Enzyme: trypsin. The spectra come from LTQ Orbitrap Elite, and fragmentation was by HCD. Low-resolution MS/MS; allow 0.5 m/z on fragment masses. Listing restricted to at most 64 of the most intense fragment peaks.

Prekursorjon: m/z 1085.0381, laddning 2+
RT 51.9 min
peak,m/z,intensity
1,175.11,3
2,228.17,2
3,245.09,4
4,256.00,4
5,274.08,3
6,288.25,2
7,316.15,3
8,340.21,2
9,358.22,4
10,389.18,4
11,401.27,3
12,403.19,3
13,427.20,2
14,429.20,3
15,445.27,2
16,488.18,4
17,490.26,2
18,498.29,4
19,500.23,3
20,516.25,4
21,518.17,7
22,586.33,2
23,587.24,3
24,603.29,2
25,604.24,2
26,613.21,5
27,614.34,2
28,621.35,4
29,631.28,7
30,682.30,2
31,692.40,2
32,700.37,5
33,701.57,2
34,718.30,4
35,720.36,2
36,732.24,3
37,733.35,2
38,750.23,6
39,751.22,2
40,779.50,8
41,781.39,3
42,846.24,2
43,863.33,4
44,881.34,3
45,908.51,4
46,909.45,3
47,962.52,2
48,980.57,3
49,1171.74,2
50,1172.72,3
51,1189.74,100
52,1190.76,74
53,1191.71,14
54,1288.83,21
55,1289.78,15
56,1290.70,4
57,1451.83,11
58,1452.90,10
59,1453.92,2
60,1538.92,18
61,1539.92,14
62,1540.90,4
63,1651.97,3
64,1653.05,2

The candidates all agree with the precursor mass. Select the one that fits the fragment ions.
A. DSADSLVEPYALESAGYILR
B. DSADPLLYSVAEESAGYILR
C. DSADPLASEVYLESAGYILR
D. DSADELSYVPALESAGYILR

Answer: D
Matches (b and y ions) = 9 for A, 11 for B, 10 for C and 19 for D.

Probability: 99%
Fragment assignments:
288.25	y2
401.27	y3
621.35	y5
692.40	y6
779.50	y7
908.51	y8
1189.74	y11
1288.83	y12
1451.83	y13
1538.92	y14
1651.97	y15
274.08	b3
389.18	b4
518.17	b5
631.28	b6
718.30	b7
881.34	b8
980.57	b9
1171.74	y11-H2O
1172.72	y11-NH3
256.00	b3-H2O
500.23	b5-H2O
613.21	b6-H2O
700.37	b7-H2O
863.33	b8-H2O
962.52	b9-H2O
490.26	a5
603.29	a6
614.34	b6-H2O M+1
701.57	b7-H2O M+1
909.45	y8 M+1
1190.76	y11 M+1
1289.78	y12 M+1
1452.90	y13 M+1
1539.92	y14 M+1
1653.05	y15 M+1